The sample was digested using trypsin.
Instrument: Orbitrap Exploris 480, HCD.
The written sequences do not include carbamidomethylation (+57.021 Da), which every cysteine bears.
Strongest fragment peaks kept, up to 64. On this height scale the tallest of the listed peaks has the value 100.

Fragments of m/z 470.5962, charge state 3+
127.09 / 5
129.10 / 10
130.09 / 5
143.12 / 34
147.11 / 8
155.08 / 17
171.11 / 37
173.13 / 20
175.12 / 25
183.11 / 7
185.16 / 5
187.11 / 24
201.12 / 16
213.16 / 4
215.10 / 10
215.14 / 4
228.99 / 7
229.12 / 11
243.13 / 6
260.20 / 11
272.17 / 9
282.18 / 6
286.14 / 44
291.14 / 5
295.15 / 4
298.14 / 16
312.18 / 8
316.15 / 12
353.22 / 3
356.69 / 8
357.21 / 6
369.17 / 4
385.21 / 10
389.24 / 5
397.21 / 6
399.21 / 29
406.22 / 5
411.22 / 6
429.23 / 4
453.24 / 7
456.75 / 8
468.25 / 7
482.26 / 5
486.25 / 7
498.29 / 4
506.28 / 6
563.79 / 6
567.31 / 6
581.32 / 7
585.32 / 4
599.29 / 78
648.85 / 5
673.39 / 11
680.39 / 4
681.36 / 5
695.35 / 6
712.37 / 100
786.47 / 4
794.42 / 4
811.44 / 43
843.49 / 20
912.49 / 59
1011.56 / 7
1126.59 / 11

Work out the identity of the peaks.
175.12 = y1 | 312.18 = y2 | 399.21 = y3 | 599.29 = y5 | 712.37 = y6 | 356.69 = y6^2+ | 811.44 = y7 | 406.22 = y7^2+ | 912.49 = y8 | 456.75 = y8^2+ | 506.28 = y9^2+ | 1126.59 = y10 | 563.79 = y10^2+ | 648.85 = y12^2+ | 171.11 = b2 | 498.29 = b5 | 1011.56 = b10 | 295.15 = y2-NH3 | 291.14 = y5-H2O^2+ | 695.35 = y6-NH3 | 794.42 = y7-NH3 | 680.39 = b7-H2O | 143.12 = a2 | 173.13 = int(VT-CO) | 183.11 = int(VT-H2O) | 185.16 = int(VL-CO) | 187.11 = int(DV-CO) | 201.12 = int(VT) | 213.16 = int(VL) | 215.10 = int(DV) | 215.14 = int(LE-CO) | 229.12 = int(LD) | 243.13 = int(LE) | 286.14 = int(GLD) | 298.14 = int(DVT-H2O) | 316.15 = int(DVT) | 385.21 = int(GLDV) | 429.23 = int(LDVT)

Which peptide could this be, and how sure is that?
1) LGLDVTVLEASHR: 99%

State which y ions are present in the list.
y1, y2, y3, y5, y6, y7, y8, y9, y10 and y12.

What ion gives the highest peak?
At m/z 712.37: y6, corresponding to the last 6 residues (LEASHR), charge 1+.